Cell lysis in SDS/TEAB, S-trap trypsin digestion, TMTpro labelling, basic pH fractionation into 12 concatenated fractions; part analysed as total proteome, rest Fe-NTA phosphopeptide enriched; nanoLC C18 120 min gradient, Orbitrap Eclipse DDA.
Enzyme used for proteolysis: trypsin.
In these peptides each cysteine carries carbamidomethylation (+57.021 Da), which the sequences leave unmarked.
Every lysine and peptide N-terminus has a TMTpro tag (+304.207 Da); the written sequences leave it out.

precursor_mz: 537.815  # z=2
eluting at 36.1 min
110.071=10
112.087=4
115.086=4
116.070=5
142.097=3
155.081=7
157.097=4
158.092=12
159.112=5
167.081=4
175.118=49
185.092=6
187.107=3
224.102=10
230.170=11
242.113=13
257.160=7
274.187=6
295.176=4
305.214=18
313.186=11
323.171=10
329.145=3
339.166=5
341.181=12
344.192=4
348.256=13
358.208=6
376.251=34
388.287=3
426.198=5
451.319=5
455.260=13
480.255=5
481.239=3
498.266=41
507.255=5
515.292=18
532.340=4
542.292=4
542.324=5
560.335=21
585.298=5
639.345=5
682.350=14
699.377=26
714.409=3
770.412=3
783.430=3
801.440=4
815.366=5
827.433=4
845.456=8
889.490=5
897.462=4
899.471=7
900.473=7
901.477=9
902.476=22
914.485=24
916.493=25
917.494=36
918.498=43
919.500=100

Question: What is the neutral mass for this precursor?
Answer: 1073.615 Da, which is the difference m/z − 1.00728 multiplied by 2.

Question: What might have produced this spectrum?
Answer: APSPGSVR - confident

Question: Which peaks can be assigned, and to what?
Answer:
  175.118 y1
  498.266 y5-NH3
  376.251 b1
  699.377 y7
  560.335 b3
  305.214 whole tag
  515.292 y5
  682.350 y7-NH3
  242.113 SPG internal
  348.256 a1
  341.181 PGSV internal
  158.092 y1-NH3
  224.102 SPG-H2O internal
  257.160 y2-NH3
  274.187 y2
  585.298 y6-NH3
  426.198 PSPGS internal
  339.166 PSPG internal
  542.324 b3-H2O
  801.440 b6
  532.340 a3
  112.087 R-NH3 immonium
  344.192 y3-NH3
  783.430 b6-H2O
  714.409 b5
  329.145 SPGS internal

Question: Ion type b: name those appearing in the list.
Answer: b1, b3, b5 and b6.

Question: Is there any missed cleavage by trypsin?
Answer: No site was missed.

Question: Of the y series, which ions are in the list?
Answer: y1, y2, y5 and y7.